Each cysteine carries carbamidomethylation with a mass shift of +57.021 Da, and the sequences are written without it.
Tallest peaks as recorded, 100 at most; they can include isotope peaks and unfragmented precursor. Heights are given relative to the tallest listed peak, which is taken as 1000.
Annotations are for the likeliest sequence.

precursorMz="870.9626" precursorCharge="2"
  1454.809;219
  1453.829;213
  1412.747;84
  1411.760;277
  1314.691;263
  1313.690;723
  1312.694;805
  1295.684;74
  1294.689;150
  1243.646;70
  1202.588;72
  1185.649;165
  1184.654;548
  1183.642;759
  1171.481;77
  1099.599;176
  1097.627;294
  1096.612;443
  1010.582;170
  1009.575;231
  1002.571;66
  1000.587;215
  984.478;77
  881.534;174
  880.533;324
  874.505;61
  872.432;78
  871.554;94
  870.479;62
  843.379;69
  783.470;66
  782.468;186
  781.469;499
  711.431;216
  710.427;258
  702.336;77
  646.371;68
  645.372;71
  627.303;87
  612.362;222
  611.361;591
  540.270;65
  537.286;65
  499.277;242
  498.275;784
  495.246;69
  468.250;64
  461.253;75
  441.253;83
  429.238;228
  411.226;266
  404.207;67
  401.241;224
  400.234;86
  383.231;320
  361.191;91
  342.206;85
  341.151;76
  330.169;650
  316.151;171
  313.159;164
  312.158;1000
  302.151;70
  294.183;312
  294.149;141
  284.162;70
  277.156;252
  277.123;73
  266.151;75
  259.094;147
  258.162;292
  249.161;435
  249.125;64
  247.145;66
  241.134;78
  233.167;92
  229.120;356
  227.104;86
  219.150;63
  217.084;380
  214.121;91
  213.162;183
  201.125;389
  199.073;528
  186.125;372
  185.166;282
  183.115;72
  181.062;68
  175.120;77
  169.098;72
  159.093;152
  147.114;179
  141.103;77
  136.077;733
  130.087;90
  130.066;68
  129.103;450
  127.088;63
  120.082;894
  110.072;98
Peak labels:
- 147.114: y1 +K
- 294.183: y2 +F
- 441.253: y3 +F
- 498.275: y4 +G
- 611.361: y5 +I
- 710.427: y6 +V
- 781.469: y7 +A
- 880.533: y8 +V
- 1009.575: y9 +E
- 1096.612: y10 +S
- 1183.642: y11 +S
- 1312.694: y12 +E
- 1411.760: y13 +V
- 217.084: b2 +ES
- 330.169: b3 +L
- 429.238: b4 +V
- 1243.646: b12
- 129.103: y1-H2O
- 130.087: y1-NH3
- 277.156: y2-NH3
- 1294.689: y12-H2O
- 199.073: b2-H2O
- 312.158: b3-H2O
- 411.226: b4-H2O
- 540.270: b5-H2O
- 627.303: b6-H2O
- 843.379: b8-H2O
- 401.241: a4
- 183.115: int. SL-H2O
- 185.166: int. LV-CO
- 201.125: int. SL
- 213.162: int. LV
- 229.120: int. VE
- 316.151: int. VES
- 342.206: int. LVE
- 120.082: immonium F
- 313.159: b3-H2O iso1
- 499.277: y4 iso1
- 612.362: y5 iso1
- 711.431: y6 iso1
- 782.468: y7 iso1
- 783.470: y7 iso2
- 881.534: y8 iso1
- 1010.582: y9 iso1
- 1184.654: y11 iso1
- 1185.649: y11 iso2
- 1295.684: y12-H2O iso1
- 1313.690: y12 iso1
- 1314.691: y12 iso2
Ranking:
1. ESLVESSEVAVIGFFK, 99%
Calculated mass: 1739.8982 Da
Precursor error: +7.2 ppm
Bond coverage: 14 of 15
From protein: Protein disulfide-isomerase (P4HB, P07237)
Location: 147-162
Neutral mass: 1739.911 Da
Stretches of unproven order: E1-S2

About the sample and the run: The sample was taken from Homo sapiens. Peptides were fragmented with HCD.